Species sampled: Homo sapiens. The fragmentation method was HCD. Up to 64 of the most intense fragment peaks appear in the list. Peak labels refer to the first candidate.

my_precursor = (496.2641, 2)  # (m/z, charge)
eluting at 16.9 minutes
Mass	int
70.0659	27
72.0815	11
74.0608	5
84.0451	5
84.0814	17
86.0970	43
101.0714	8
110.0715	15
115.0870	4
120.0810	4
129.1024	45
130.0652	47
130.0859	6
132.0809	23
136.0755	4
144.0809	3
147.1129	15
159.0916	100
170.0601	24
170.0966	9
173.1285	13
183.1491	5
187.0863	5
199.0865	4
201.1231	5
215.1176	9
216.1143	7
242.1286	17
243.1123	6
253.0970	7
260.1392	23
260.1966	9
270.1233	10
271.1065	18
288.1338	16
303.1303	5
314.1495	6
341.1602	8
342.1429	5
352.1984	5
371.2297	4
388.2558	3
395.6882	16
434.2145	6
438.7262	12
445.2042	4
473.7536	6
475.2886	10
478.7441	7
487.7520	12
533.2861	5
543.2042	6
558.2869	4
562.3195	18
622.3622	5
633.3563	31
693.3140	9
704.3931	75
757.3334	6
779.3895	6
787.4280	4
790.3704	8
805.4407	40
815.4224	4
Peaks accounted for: y1 +K at 147.1129, y2 +L at 260.1966, y3 +Q at 388.2558, y4 +S at 475.2886, y5 +S at 562.3195, y6 +A at 633.3563, y7 +A at 704.3931, y8 +T at 805.4407, b2 +WT at 288.1338, y1-H2O at 129.1024, y1-NH3 at 130.0859, y3-NH3 at 371.2297, y8-H2O at 787.4280, b2-H2O at 270.1233, b3-H2O at 341.1602, a2 at 260.1392, prec-NH3++ at 487.7520, internal SSQ at 303.1303, imm(T) at 74.0608, imm(Q-NH3) at 84.0451, imm(K-NH3) at 84.0814, imm(L/I) at 86.0970, imm(Q) at 101.0714, imm(W) at 159.0916
Best candidate: WTAASSQLK
Match confidence: 99%
Modifications: none
Theoretical neutral mass: 990.5134 Da
Mass error: +0.2 ppm
Backbone bonds with an ion: 8 of 8
Species: Homo sapiens
Measured neutral mass: 990.514 Da